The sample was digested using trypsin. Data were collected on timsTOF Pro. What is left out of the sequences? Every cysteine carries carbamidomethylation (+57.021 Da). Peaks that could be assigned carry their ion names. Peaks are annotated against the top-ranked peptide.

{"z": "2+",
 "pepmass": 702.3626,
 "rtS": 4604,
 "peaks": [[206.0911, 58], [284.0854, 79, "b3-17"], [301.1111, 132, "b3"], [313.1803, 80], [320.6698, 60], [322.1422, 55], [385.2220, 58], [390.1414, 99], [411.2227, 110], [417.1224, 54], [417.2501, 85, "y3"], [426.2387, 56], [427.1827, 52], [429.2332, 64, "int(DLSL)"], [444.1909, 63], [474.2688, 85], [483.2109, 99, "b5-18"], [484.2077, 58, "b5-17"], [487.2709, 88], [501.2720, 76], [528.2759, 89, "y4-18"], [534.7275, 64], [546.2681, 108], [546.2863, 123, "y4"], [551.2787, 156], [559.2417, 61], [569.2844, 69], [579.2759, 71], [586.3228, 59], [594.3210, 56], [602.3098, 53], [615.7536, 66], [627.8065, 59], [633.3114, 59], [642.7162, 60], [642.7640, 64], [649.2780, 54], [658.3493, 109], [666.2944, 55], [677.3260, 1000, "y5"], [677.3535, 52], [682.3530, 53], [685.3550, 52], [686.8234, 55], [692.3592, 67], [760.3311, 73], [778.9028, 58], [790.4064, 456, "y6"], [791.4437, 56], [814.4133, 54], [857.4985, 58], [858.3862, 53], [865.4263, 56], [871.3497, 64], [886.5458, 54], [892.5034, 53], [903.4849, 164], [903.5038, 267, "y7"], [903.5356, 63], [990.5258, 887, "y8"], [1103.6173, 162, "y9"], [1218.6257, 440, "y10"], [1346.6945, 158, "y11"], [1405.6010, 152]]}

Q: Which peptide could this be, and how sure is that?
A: GQDLSLIMEEIR
Est. probability: 99%